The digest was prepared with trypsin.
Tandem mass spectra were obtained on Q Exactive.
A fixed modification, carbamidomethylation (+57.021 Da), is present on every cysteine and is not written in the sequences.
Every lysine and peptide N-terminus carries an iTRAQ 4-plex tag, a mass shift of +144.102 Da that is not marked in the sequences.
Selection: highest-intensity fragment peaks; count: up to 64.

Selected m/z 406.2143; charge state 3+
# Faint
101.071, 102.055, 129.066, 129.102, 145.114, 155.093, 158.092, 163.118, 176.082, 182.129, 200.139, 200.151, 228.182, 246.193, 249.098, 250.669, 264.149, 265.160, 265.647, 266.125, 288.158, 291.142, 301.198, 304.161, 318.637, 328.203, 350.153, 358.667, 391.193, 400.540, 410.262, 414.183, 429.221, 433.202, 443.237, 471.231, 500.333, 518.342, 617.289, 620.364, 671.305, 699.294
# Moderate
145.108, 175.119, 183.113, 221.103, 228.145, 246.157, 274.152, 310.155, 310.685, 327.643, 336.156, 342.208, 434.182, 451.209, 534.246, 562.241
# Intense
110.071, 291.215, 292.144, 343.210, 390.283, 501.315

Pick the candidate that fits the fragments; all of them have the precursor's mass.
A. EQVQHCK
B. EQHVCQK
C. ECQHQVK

C

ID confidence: 0.99
Ions assigned: Imm-H at 110.07 | y1 at 291.22 | y3-NH3 at 501.32 | y2 at 390.28 | b3 at 562.24 | b2 at 434.18 | tag ion at 145.11 | b1 at 274.15 | a3 at 534.25 | a1 at 246.16 | y3-H2O at 500.33 | Imm-Q at 101.07 | b4++ at 350.15 | a4 at 671.31 | y3 at 518.34 | QH internal at 266.13 | Imm-E at 102.06 | b4 at 699.29 | y4++ at 328.20 | b5++ at 414.18 | prec-NH3+++ at 400.54